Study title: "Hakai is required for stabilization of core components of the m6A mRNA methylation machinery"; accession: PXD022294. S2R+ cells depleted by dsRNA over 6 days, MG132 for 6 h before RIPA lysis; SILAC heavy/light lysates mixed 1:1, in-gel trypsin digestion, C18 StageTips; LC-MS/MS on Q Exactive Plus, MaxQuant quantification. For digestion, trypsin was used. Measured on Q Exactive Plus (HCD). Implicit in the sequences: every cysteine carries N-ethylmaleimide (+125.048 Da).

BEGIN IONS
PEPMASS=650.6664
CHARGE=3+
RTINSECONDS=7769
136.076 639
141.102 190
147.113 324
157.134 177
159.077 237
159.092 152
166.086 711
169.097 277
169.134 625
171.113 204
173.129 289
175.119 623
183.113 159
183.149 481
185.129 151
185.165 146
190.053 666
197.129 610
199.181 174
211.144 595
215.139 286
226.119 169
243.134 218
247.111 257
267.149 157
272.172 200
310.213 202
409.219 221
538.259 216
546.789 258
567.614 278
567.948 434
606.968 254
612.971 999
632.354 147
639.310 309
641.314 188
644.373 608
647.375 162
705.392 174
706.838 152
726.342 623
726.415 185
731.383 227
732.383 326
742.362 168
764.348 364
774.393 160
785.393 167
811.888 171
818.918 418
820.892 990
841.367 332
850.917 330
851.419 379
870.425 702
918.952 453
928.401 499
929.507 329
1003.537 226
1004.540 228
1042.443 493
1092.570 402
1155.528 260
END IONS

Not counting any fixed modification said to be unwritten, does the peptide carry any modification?
No modification to report.

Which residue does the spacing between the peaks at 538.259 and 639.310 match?
A residue mass of 101.048, that of threonine (T), matches the observed gap of 101.051.

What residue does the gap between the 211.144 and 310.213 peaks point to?
The match is valine (V): gap 99.069, residue mass 99.068.

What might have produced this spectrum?
LPVLDKEINSDSTEFSR
Reliability: 99%
Other candidates: none in contention

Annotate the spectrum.
y1 = 175.119 | y3 = 409.219 | y4 = 538.259 | y5 = 639.310 | y6 = 726.342 | y7 = 841.367 | y8 = 928.401 | y9 = 1042.443 | y10 = 1155.528 | y12^2+ = 706.838 | y13^2+ = 764.348 | y14^2+ = 820.892 | y15^2+ = 870.425 | y16^2+ = 918.952 | y16^3+ = 612.971 | b2 = 211.144 | b3 = 310.213 | y14-H2O^2+ = 811.888 | a2 = 183.149